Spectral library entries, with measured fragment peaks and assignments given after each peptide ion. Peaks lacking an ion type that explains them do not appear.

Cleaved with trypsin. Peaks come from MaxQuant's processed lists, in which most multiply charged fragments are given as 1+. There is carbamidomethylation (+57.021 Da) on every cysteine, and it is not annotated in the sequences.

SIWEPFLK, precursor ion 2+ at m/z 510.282
173.13=100 a2
504.32=68 y4
819.44=34 y6
159.09=20 imm(W)
120.08=15 imm(F)
245.13=14 int PF
615.35=11 y5-H2O
260.20=10 y2
802.41=10 y6-NH3
201.12=10 b2
358.21=9 int PFL
633.36=7 y5
316.13=7 int WE
129.10=7 y1-H2O
147.11=6 y1
217.13=5 int PF-CO
130.09=4 y1-NH3
407.26=4 y3
560.25=2 int WEPF
Probability: 99%

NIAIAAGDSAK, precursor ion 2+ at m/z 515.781
200.14=100 a2
803.43=88 y9
619.30=51 y7
228.13=44 b2
732.39=32 y8
299.17=29 b3
548.27=23 y6
129.10=18 y1-H2O
305.18=17 y3
147.11=15 y1
477.23=12 y5
201.12=8 y2-NH3
130.09=8 y1-NH3
282.14=6 b3-NH3
157.13=6 int IA-CO
218.15=5 y2
185.13=5 int IA
256.16=5 int AIA
315.13=4 int AAGD
Probability: 99%

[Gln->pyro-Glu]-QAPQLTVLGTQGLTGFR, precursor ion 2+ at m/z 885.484
936.49=100 y9
1049.57=85 y10
604.31=63 b6-H2O
1148.64=49 y11
226.12=48 int PQ
408.19=46 b4
1249.69=46 y12
703.38=34 b7-H2O
521.27=22 b5
120.08=22 imm(F)
622.31=18 b6
650.36=15 y6
480.25=15 y4
297.16=13 int APQ
175.12=12 y1
440.25=11 int PQLT
339.20=10 int PQL
778.41=10 y7
299.17=9 int QGL
879.46=9 y8
101.07=8 imm(Q)
1362.76=8 y13
173.13=8 int TV-CO
201.12=8 int TV
Probability: 99%